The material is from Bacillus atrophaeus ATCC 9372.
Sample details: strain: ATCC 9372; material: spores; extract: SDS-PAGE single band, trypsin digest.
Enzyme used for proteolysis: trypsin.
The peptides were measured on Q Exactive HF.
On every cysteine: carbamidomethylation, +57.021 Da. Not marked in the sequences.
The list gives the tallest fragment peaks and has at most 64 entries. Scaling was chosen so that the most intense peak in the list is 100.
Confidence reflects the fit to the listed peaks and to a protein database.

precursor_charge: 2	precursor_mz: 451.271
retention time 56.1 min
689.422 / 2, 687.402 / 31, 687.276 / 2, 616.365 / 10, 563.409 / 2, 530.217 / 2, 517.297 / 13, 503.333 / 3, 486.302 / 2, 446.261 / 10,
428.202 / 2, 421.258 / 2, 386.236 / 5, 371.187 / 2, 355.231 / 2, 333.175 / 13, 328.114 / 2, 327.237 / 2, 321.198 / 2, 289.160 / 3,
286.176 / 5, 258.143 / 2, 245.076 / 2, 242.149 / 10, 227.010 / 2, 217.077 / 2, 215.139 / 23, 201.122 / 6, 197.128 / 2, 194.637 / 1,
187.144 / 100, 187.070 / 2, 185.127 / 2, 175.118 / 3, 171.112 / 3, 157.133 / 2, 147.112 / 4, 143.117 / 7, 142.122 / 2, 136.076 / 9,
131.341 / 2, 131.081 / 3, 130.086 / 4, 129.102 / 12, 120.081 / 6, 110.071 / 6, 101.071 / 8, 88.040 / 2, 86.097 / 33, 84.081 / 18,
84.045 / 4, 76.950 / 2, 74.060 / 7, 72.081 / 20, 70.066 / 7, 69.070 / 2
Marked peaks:
147.112: y1
333.175: y3
446.261: y4
517.297: y5
616.365: y6
687.402: y7
215.139: b2
286.176: b3
129.102: y1-H2O
130.086: y1-NH3
258.143: y2-H2O
197.128: b2-H2O
74.060: a1
187.144: a2
143.117: AV-CO internal
157.133: LA-CO internal
171.112: AV internal
185.127: LA internal
187.070: GE internal
242.149: AVA internal
355.231: LAVA internal
72.081: Imm-V
84.045: Imm-E-H2O
84.081: Imm-K-NH3
86.097: Imm-L/I
Call: TLAVAIGEK
Posterior probability: 0.99
PTMs: none
Chemical formula: C40H72N10O13
Monoisotopic mass: 900.5280 Da
Intensity explained: 78%
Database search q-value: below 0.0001
Neutral mass: 900.527 Da